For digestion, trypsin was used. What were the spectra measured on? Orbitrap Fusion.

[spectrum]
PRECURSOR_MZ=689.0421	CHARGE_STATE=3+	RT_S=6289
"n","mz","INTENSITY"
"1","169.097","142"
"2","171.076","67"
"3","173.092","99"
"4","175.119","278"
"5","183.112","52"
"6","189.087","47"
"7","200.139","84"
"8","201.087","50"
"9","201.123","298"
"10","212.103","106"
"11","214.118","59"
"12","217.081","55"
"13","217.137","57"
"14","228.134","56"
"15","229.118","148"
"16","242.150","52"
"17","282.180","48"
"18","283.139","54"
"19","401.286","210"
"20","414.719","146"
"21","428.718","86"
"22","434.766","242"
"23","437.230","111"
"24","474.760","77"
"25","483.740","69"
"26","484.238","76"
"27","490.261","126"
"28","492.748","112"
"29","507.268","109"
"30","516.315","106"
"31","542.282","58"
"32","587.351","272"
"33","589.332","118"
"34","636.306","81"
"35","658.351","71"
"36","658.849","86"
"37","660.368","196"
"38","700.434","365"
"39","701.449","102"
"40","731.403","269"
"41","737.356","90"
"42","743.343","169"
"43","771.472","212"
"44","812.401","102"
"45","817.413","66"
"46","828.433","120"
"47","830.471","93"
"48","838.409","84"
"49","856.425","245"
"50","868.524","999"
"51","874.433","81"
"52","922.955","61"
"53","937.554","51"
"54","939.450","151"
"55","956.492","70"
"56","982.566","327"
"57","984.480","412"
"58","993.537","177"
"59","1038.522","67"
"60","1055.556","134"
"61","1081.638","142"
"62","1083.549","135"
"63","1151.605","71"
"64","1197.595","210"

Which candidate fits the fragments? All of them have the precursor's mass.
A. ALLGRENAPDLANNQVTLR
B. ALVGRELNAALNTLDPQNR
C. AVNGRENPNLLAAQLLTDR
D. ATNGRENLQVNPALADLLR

Candidate D, ATNGRENLQVNPALADLLR.

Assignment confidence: very high, 99%
Peak annotations: 169.097: int. PA; 173.092: b2; 175.119: y1; 200.139: int. NL-CO; 201.123: int. DL-CO; 212.103: int. NP; 214.118: int. VN; 228.134: int. NL; 229.118: int. DL; 242.150: int. LQ; 282.180: int. PAL; 283.139: int. NPA; 401.286: y3; 428.718: b8^2+; 434.766: y8^2+; 483.740: b9-H2O^2+; 484.238: b9-H2O^2+ isotope; 492.748: b9^2+; 516.315: y4; 542.282: b10^2+; 587.351: y5; 700.434: y6; 743.343: b7; 771.472: y7; 828.433: a8; 838.409: b8-H2O; 856.425: b8; 868.524: y8; 956.492: a9; 982.566: y9; 984.480: b9; 1055.556: a10; 1081.638: y10; 1083.549: b10; 1197.595: b11